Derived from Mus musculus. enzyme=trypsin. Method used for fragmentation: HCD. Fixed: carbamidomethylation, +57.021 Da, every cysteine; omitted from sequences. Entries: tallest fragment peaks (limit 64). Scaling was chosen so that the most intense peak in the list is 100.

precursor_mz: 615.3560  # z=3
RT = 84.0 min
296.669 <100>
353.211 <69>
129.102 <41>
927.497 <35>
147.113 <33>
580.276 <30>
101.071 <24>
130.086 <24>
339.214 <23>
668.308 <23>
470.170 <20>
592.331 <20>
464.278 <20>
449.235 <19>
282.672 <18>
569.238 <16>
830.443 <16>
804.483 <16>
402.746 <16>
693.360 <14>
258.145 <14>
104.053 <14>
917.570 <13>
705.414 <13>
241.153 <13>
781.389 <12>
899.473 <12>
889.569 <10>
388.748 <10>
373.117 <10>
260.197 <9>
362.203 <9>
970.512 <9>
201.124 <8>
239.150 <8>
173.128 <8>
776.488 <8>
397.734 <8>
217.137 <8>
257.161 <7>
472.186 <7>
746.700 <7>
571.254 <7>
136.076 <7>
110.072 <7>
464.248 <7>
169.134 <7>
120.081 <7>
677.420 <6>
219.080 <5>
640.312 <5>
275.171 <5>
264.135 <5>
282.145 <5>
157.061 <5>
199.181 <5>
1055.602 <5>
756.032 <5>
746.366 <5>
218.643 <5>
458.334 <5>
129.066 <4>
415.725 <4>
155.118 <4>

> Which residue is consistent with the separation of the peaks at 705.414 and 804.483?
Delta = 99.069; match: valine (V) (residue mass 99.068).

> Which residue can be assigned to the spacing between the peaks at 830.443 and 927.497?
A difference of 97.054 is observed; it matches proline (P), residue mass 97.053.

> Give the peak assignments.
147.113 y_1 +K; 260.197 y_2 +I; 458.334 y_4 +VV; 830.443 y_7 +PCD; 415.725 y_7^2+; 927.497 y_8 +P; 464.248 y_8^2+; 464.278 b_4; 592.331 b_5 +Q; 296.669 b_5^2+; 705.414 b_6 +L; 353.211 b_6^2+; 804.483 b_7 +V; 402.746 b_7^2+; 917.570 b_8 +L; 129.102 y_1-H2O; 130.086 y_1-NH3; 239.150 b_2-NH3; 120.081 b_2-NH3^2+; 677.420 a_6; 776.488 a_7; 889.569 a_8; 373.117 int. PCD; 470.170 int. PPCD; 472.186 int. PCDV; 569.238 int. PPCDV; 571.254 int. PCDVV; 668.308 int. PPCDVV; 101.071 imm. Q; 110.072 imm. H

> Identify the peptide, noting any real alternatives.
- VRAHQLVLPPCDVVIK (secure)